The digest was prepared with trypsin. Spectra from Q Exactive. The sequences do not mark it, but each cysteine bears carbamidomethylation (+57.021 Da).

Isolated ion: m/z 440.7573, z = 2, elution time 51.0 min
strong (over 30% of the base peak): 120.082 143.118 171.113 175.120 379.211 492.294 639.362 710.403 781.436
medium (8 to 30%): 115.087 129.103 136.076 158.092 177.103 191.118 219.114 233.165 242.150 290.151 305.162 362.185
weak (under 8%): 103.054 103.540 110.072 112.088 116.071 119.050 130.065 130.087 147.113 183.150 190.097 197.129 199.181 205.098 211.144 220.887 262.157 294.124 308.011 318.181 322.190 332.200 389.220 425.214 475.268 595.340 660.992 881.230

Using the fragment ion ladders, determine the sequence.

The 2+ precursor at m/z 440.7573 corresponds to a neutral mass of 879.500 Da.

In the y series, reading runs from the C-terminus and begins at water plus a proton (19.018):
y1 175.120: +156.102 = R
y2 322.190: +147.070 = F
y3 379.211: +57.021 = G
y4 492.294: +113.083 = L/I
y5 639.362: +147.068 = F
y6 710.403: +71.041 = A
y7 781.436: +71.033 = A
Intact peptide (MH+) less the final y ion: 99.07 = V

Reading from the N-terminal end, the b series starts at a proton (1.007):
b2 171.113: +170.106 = perhaps A + V, or G + L/I (order unknown)
b3 242.150: +71.037 = A
b4 389.220: +147.070 = F

Matched peptide: VAAFIGFR. Calculated mass: 879.497 Da. These steps cannot tell L from I.

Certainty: 99%
Labelled peaks: y1+ at 175.120 | y2+ at 322.190 | y3+ at 379.211 | y4+ at 492.294 | y5+ at 639.362 | y6+ at 710.403 | y7+ at 781.436 | b2+ at 171.113 | b3+ at 242.150 | b4+ at 389.220 | y1-NH3+ at 158.092 | y2-NH3+ at 305.162 | y3-NH3+ at 362.185 | y4-NH3+ at 475.268 | a2+ at 143.118 | int GF-CO at 177.103 | int AF-CO at 191.118 | int GF at 205.098 | int AF at 219.114 | int AAF at 290.151 | int FIG at 318.181 | int AFI at 332.200 | imm R-NH3 at 112.088 | imm F at 120.082